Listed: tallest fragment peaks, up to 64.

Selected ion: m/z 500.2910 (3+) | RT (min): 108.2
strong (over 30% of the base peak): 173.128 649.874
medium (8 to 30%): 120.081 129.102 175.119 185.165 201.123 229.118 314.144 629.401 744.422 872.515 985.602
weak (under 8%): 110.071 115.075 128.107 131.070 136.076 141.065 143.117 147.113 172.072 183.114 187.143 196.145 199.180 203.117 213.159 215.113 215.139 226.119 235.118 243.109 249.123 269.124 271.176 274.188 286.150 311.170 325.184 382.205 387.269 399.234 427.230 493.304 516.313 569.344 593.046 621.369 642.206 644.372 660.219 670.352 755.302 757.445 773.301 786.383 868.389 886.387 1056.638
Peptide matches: {"SLGGGAALKDIEIVR": 0.99}
PTMs: none
Monoisotopic mass: 1497.8515 Da
Mass error: -0.2 ppm
Explained intensity: 66%
Backbone bonds with an ion: 11 of 14
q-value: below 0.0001
Species: Saccharomyces cerevisiae
Explained peaks: 172.07 [internal GGG]; 173.13 [a(2)]; 175.12 [y(1)]; 183.11 [b(2)-H2O]; 185.17 [internal IV-CO]; 201.12 [b(2)]; 213.16 [internal IV]; 229.12 [internal DI]; 243.11 [internal GGGA]; 274.19 [y(2)]; 387.27 [y(3)]; 427.23 [b(10)-NH3 2+]; 493.30 [y(8) 2+]; 516.31 [y(4)]; 621.37 [y(12) 2+]; 629.40 [y(5)]; 649.87 [y(13) 2+]; 744.42 [y(6)]; 872.52 [y(7)]; 985.60 [y(8)]; 1056.64 [y(9)]

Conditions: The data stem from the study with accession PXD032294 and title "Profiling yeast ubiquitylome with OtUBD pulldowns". The sample was taken from Saccharomyces cerevisiae. Recorded for this sample: material: whole cell lysate, affinity pulldown eluate; medium: YPD; time: mid-exponential phase. The protease here was trypsin. The data come from Q Exactive.